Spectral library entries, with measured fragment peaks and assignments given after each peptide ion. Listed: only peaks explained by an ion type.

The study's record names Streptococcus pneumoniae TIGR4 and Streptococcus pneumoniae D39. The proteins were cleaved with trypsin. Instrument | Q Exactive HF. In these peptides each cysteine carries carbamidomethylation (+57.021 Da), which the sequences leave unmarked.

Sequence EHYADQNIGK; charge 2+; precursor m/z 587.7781
86.097	398	Imm-L/I
110.071	247	Imm-H
129.102	376	y1-H2O
130.086	226	y1-NH3
136.075	92	Imm-Y
147.112	494	y1
186.123	211	y2-H2O
204.136	497	y2
239.110	156	a2
249.098	999	b2-H2O
267.109	811	b2
317.220	135	y3
412.157	247	b3-H2O
429.173	124	int ADQN
430.169	229	b3
908.434	247	y8
Assignment confidence: firm

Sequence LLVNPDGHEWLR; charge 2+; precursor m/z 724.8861
175.120	306	y1
199.180	887	a2
227.176	999	b2
456.727	270	y7 2+
474.276	251	y3
496.239	221	y8-H2O 2+
505.243	549	y8 2+
797.397	948	y6
912.440	598	y7
1009.483	831	y8
Assignment confidence: firm

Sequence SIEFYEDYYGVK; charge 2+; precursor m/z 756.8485
120.081	81	Imm-F
129.102	85	y1-H2O
136.076	220	Imm-Y
147.114	80	y1
173.129	999	a2
201.123	245	b2
293.116	70	int YE
303.203	95	y3
330.168	78	b3
466.264	139	y4
629.322	128	y5
744.349	84	y6
873.413	108	y7
1036.474	143	y8
Assignment confidence: firm

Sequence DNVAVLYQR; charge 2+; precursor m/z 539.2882
86.097	479	Imm-L/I
87.056	84	Imm-N
88.040	122	a1
101.072	133	Imm-Q
136.076	333	Imm-Y
175.119	187	y1
202.080	115	a2
212.065	121	b2-H2O
213.051	146	b2-NH3
230.077	999	b2
329.147	239	b3
383.152	95	b4-NH3
466.237	141	y3
579.324	344	y4
678.390	329	y5
749.440	414	y6
Assignment confidence: firm

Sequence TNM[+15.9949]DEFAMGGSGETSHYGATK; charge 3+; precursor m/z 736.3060
198.087	358	b2-H2O
199.071	474	b2-NH3
216.097	710	b2
248.159	320	y2
263.070	453	int M[+15.9949]D
376.220	748	y4
539.281	604	y5
626.272	660	y13 2+
676.338	566	y6
691.807	392	y14 2+
727.311	354	y15 2+
864.408	999	y8
993.458	382	y9
1050.494	577	y10
1194.526	362	y12
1251.552	853	y13
Assignment confidence: good